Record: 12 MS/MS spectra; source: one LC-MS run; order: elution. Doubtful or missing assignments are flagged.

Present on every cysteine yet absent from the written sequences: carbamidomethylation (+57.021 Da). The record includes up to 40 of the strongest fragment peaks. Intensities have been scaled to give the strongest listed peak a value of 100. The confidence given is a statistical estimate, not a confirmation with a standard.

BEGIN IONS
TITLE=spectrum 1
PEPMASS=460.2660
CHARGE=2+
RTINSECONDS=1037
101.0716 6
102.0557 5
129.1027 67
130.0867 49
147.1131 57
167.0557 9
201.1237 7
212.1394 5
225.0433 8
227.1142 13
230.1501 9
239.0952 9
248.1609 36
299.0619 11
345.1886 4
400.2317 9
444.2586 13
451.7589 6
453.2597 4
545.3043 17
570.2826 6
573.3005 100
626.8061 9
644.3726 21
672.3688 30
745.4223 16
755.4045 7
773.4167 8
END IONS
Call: SRTVEVTK (0.99)
Elemental formula: C38H70N12O14
Bonds covered: 5 of 7
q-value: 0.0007
Organism: Equus caballus
Order not shown by the fragments: S1-T3
Fragment assignments: 102.0557 -> imm E | 129.1027 -> y1-H2O | 130.0867 -> y1-NH3 | 147.1131 -> y1 | 201.1237 -> int(TV) | 227.1142 -> b2-NH3 | 230.1501 -> y2-H2O | 248.1609 -> y2 | 345.1886 -> b3 | 444.2586 -> b4 | 545.3043 -> a5 | 573.3005 -> b5 | 644.3726 -> a6 | 672.3688 -> b6 | 745.4223 -> a7 | 755.4045 -> b7-H2O | 773.4167 -> b7

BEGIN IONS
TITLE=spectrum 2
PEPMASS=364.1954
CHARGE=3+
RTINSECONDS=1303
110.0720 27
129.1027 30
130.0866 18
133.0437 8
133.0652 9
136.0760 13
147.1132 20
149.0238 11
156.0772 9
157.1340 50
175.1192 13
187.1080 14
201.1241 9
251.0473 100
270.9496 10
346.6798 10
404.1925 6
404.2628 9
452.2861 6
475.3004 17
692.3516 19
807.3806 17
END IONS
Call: ALVDGCATRK (0.99)
Elemental formula: C44H79N15O15S
Bonds covered: 5 of 9
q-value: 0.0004
Organism: Equus caballus
Order not shown by the fragments: A1-V3, G5-C6, T8-R9
Fragment assignments: 129.1027 -> y1-H2O | 130.0866 -> y1-NH3 | 133.0437 -> imm C(cam) | 147.1132 -> y1 | 157.1340 -> a2 | 346.6798 -> y6^2+ | 404.1925 -> y7^2+ | 404.2628 -> y3 | 475.3004 -> y4 | 692.3516 -> y6 | 807.3806 -> y7

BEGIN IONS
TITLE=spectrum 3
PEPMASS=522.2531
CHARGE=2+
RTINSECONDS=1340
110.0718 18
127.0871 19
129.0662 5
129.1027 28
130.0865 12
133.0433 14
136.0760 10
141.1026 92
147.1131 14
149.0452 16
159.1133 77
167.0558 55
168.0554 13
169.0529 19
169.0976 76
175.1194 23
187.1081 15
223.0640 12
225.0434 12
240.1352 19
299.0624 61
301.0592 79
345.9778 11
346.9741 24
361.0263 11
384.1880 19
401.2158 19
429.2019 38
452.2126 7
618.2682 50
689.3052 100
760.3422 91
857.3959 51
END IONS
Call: SVPAAGCPER (0.99)
Elemental formula: C42H70N14O15S
Bonds covered: 6 of 9
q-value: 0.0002
Organism: Equus caballus
Order not shown by the fragments: S1-V2, G6-C7, P8-E9
Fragment assignments: 129.0662 -> int(AG) | 133.0433 -> imm C(cam) | 159.1133 -> a2 | 169.0976 -> b2-H2O | 175.1194 -> y1 | 187.1081 -> b2 | 240.1352 -> int(PAA) | 384.1880 -> y3-NH3 | 401.2158 -> y3 | 429.2019 -> y8^2+ | 618.2682 -> y5 | 689.3052 -> y6 | 760.3422 -> y7 | 857.3959 -> y8

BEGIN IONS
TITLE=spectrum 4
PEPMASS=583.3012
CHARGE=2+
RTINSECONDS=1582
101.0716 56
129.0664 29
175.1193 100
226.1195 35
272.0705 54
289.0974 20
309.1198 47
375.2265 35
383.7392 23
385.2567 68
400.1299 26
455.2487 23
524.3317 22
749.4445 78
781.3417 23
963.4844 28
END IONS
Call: [-17.0265]-QCQPQRPLR (0.99)
Elemental formula: C48H80N18O14S
Bonds covered: 4 of 8
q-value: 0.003
Organism: Equus caballus
Order not shown by the fragments: Q1-C2, P4-R6, P7-L8
Fragment assignments: 101.0716 -> imm Q | 175.1193 -> y1 | 226.1195 -> int(QP) | 272.0705 -> b2 | 289.0974 -> int(CQ) | 375.2265 -> y6-NH3^2+ | 383.7392 -> y6^2+ | 385.2567 -> y3 | 400.1299 -> b3 | 524.3317 -> y4-NH3 | 749.4445 -> y6-NH3 | 781.3417 -> b6

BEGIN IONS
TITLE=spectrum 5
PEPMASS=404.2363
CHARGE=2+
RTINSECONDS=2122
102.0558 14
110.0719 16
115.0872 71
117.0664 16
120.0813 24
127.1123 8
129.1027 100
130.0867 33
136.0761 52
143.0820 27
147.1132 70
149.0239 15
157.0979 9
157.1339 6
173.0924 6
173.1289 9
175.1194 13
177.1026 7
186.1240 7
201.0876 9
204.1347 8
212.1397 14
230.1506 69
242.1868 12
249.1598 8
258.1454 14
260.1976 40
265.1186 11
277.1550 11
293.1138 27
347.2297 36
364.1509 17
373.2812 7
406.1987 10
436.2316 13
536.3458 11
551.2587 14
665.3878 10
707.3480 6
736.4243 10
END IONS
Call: AAEYLIK (0.99)
Elemental formula: C38H62N8O11
Bonds covered: 6 of 6
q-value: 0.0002
Organism: Equus caballus
Order not shown by the fragments: none
Fragment assignments: 102.0558 -> imm E | 115.0872 -> a2 | 129.1027 -> y1-H2O | 130.0867 -> y1-NH3 | 136.0761 -> imm Y | 143.0820 -> b2 | 147.1132 -> y1 | 242.1868 -> y2-H2O | 260.1976 -> y2 | 364.1509 -> int(AEY) | 373.2812 -> y3 | 406.1987 -> int(EYL) | 536.3458 -> y4 | 665.3878 -> y5 | 736.4243 -> y6

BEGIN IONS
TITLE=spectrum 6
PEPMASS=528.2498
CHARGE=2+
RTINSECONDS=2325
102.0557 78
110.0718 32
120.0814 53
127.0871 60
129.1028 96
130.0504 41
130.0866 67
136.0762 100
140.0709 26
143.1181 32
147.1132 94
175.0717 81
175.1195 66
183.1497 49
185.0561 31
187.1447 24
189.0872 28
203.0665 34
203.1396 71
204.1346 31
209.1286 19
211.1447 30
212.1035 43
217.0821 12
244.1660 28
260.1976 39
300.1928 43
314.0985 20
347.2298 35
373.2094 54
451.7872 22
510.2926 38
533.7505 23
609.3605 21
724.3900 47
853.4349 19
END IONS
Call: DSEDVYSLK (0.99)
Elemental formula: C45H70N10O19
Bonds covered: 7 of 8
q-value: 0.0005
Organism: Equus caballus
Order not shown by the fragments: D1-S2
Fragment assignments: 102.0557 -> imm E | 129.1028 -> y1-H2O | 130.0866 -> y1-NH3 | 136.0762 -> imm Y | 147.1132 -> y1 | 175.0717 -> a2 | 185.0561 -> b2-H2O | 203.0665 -> b2 | 260.1976 -> y2 | 314.0985 -> b3-H2O | 347.2298 -> y3 | 510.2926 -> y4 | 609.3605 -> y5 | 724.3900 -> y6 | 853.4349 -> y7

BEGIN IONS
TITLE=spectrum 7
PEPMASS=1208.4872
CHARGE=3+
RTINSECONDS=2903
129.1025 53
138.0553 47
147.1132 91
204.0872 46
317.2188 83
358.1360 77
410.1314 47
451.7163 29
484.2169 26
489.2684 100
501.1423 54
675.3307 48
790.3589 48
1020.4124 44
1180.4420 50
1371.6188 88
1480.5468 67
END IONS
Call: QDNCLLTPNSGQEDADNDGVGDQCDDDADGDGIK (0.90)
Elemental formula: C139H215N43O67S2
Bonds covered: 9 of 33
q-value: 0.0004
Organism: Equus caballus
Order not shown by the fragments: Q1-N3, C4-V20, G21-Q23, A28-D29, G30-D31, G32-I33
Fragment assignments: 129.1025 -> y1-H2O | 147.1132 -> y1 | 317.2188 -> y3 | 358.1360 -> b3 | 484.2169 -> int(PNSGQ) | 489.2684 -> y5 | 501.1423 -> b4-NH3 | 675.3307 -> y7 | 790.3589 -> y8 | 1020.4124 -> y10 | 1180.4420 -> y11 | 1480.5468 -> y14

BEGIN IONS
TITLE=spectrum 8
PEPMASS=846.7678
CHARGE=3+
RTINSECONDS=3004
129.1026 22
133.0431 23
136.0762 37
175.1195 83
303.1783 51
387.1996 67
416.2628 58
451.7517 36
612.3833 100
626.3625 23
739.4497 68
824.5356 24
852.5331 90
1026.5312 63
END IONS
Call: LRNIELICQENEGENNPVLQR (0.90)
Elemental formula: C105H176N34O37S
Bonds covered: 8 of 20
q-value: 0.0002
Organism: Equus caballus
Order not shown by the fragments: L1-E5, C8-E12, G13-N16, P17-V18
Fragment assignments: 133.0431 -> imm C(cam) | 175.1195 -> y1 | 303.1783 -> y2 | 416.2628 -> y3 | 612.3833 -> y5 | 626.3625 -> b5 | 739.4497 -> b6 | 824.5356 -> a7 | 852.5331 -> b7 | 1026.5312 -> y9

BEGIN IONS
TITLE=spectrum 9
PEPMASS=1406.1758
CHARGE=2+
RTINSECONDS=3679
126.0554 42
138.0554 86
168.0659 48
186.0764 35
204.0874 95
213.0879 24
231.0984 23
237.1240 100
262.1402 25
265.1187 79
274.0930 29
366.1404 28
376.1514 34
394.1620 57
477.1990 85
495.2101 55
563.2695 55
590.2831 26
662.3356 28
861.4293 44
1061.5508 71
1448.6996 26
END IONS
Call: TYETINPTDGSAICQVSLAQVSDVDK (0.90)
Elemental formula: C118H191N31O46S
Bonds covered: 9 of 25
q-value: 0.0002
Organism: Equus caballus
Order not shown by the fragments: T1-Y2, I5-I13, C14-V16, S17-L18, A19-Q20, S22-V24, D25-K26
Fragment assignments: 213.0879 -> int(ET-H2O) | 231.0984 -> int(ET) | 237.1240 -> a2 | 262.1402 -> y2 | 265.1187 -> b2 | 376.1514 -> b3-H2O | 394.1620 -> b3 | 477.1990 -> b4-H2O | 495.2101 -> b4 | 563.2695 -> y5 | 590.2831 -> b5-H2O | 662.3356 -> y6 | 861.4293 -> y8 | 1061.5508 -> y10 | 1448.6996 -> y13

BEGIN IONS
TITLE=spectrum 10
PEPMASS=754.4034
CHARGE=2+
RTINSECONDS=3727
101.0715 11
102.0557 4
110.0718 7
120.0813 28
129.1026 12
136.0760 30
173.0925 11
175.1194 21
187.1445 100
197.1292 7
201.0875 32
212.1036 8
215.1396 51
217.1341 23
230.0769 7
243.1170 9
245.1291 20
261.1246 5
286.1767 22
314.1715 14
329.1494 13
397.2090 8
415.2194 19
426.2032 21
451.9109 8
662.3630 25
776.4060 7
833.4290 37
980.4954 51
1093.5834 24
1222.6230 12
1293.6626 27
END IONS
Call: TIAEIFGNPNYLR (0.99)
Elemental formula: C69H106N18O20
Bonds covered: 8 of 12
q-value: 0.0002
Order not shown by the fragments: T1-I2, P9-L12
Fragment assignments: 102.0557 -> imm E | 120.0813 -> imm F | 136.0760 -> imm Y | 173.0925 -> int(AE-CO) | 175.1194 -> y1 | 187.1445 -> a2 | 197.1292 -> b2-H2O | 201.0875 -> int(AE) | 212.1036 -> int(NP) | 215.1396 -> b2 | 286.1767 -> b3 | 314.1715 -> int(IAE) | 397.2090 -> b4-H2O | 415.2194 -> b4 | 662.3630 -> y5 | 776.4060 -> y6 | 833.4290 -> y7 | 980.4954 -> y8 | 1093.5834 -> y9 | 1222.6230 -> y10 | 1293.6626 -> y11

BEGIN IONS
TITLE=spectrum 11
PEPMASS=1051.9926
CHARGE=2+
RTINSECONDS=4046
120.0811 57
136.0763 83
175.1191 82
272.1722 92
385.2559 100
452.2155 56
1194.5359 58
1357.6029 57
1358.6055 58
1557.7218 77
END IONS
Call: SSSGNISLYCCNIFDLPR (0.90)
Elemental formula: C89H139N25O30S2
Bonds covered: 6 of 17
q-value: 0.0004
Organism: Equus caballus
Order not shown by the fragments: S1-I6, S7-L8, C10-D15
Fragment assignments: 120.0811 -> imm F | 136.0763 -> imm Y | 175.1191 -> y1 | 272.1722 -> y2 | 385.2559 -> y3 | 1194.5359 -> y9 | 1357.6029 -> y10 | 1358.6055 -> y10 isotope | 1557.7218 -> y12

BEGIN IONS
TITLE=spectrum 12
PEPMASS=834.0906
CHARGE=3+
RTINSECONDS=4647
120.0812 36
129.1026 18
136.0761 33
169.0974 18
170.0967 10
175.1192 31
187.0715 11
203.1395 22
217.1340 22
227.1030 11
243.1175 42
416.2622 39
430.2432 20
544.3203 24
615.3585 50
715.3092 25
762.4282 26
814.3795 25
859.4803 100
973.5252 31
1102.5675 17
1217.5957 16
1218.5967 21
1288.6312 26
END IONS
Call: unidentified

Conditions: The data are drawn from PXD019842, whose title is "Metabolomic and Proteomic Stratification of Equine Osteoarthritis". The origin of the sample is Equus caballus. Sample conditions: material: synovial fluid; extract: ProteoMiner depleted. Peptides were generated by digestion with trypsin. Spectra were acquired on Q Exactive.